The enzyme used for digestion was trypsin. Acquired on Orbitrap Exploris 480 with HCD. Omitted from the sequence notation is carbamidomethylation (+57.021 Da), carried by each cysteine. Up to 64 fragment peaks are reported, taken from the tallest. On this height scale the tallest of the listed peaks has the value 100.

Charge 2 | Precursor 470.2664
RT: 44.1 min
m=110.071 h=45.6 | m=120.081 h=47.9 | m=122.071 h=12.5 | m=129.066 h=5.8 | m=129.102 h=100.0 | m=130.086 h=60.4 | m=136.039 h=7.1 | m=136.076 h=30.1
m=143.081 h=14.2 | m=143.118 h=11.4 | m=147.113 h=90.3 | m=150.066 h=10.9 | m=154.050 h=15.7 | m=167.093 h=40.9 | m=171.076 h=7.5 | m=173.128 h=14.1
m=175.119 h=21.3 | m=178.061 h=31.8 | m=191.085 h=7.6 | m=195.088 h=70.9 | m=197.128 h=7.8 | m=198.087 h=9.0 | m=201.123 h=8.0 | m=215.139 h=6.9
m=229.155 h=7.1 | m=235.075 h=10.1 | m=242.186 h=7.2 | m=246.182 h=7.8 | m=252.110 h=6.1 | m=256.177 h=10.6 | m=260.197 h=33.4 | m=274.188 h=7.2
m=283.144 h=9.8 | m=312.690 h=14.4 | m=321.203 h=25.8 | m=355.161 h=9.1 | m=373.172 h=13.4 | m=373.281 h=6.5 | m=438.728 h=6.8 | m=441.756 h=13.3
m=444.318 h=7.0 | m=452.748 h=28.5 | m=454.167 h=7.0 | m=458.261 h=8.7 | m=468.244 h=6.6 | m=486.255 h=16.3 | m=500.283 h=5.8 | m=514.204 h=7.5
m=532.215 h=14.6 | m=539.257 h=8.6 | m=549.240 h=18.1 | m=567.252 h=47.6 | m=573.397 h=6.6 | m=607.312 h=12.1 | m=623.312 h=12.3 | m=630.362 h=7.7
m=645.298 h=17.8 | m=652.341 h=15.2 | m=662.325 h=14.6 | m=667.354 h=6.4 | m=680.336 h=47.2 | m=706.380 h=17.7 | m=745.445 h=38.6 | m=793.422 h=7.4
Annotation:
147.113,y1 +K
260.197,y2 +I
373.281,y3 +L
573.397,y5 +SL
745.445,y7 +GD
441.756,y8^2 +H
195.088,b2 +GH
252.110,b3 +G
454.167,b5 +DS
567.252,b6 +L
680.336,b7 +L
793.422,b8 +I
129.102,y1-18
130.086,y1-17
242.186,y2-18
549.240,b6-18
662.325,b7-18
167.093,a2
539.257,a6
652.341,a7
173.128,internal SL-28
201.123,internal SL
373.172,internal GDSL
110.071,immonium H
Putative peptide: GHGDSLLIK
Reliability: very strong, 99%
PTMs: none | Chemical formula: C41H70N12O13 | Share of listed intensity explained: 58% | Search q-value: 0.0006 | Neutral mass: 938.518 Da